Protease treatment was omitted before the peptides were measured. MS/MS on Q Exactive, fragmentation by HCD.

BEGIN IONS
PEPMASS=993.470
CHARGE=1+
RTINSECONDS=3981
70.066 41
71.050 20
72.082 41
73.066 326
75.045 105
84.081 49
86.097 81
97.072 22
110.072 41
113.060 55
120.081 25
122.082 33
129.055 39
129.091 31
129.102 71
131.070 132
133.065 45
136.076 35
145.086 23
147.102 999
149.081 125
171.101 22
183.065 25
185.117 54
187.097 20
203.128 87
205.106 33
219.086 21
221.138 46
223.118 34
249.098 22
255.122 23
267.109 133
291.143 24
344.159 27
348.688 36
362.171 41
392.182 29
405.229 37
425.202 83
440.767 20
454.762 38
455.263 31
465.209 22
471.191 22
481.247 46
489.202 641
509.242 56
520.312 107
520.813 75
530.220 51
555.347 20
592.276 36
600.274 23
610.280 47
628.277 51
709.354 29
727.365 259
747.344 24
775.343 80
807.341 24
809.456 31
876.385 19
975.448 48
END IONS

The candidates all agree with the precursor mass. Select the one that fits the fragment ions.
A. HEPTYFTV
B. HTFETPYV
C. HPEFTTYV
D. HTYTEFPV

Best fit: A

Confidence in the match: 99%
Peaks accounted for: immonium P 70.066 | immonium V 72.082 | immonium H 110.072 | immonium F 120.081 | immonium Y 136.076 | b2+ 267.109 | b4+ 465.209 | a5+ 600.274 | b5+ 628.277 | y6-H2O+ 709.354 | y6+ 727.365 | a6+ 747.344 | b6+ 775.343 | b7+ 876.385 | p-H2O+ 975.448